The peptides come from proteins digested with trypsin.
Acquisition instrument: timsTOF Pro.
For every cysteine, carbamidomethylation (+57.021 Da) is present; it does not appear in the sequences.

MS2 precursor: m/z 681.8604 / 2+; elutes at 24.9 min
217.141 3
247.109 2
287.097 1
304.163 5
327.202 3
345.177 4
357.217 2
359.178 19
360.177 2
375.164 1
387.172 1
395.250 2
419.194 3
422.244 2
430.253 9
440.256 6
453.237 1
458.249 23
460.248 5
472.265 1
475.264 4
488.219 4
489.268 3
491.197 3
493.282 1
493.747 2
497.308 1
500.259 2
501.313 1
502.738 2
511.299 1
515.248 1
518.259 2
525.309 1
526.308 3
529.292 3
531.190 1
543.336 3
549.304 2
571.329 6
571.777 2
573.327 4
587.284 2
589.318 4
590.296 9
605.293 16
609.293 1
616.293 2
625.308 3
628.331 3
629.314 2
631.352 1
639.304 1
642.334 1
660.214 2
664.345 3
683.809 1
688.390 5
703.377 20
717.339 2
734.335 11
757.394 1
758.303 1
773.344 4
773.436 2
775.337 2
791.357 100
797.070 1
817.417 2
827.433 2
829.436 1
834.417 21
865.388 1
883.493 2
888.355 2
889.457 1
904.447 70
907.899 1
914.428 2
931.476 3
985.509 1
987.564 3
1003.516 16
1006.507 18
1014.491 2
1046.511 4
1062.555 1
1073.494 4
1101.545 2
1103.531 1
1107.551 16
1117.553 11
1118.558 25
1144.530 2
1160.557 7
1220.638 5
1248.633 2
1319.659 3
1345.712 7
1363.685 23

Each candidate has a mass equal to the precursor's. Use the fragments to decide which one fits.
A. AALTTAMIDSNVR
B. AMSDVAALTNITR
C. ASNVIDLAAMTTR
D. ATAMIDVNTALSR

(A)

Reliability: 0.99
Peak labels: 475.264 y4; 590.296 y5; 703.377 y6; 834.417 y7; 453.237 y8^2+; 1006.507 y9; 1107.551 y10; 1220.638 y11; 357.217 b4; 529.292 b6; 773.436 b8; 440.256 b5-18; 511.299 b6-18; 642.334 b7-18
Apparently also in the isolation window: IMNVIGESVDER, 2+, precursor 681.34. Ions: 304.163 y2; 359.178 b3; 419.194 y3; 458.249 b4; 518.259 y4; 571.329 b5; 605.293 y5; 734.335 y6; 757.394 b7; 791.357 y7; 904.447 y8; 1003.516 y9; 1117.553 y10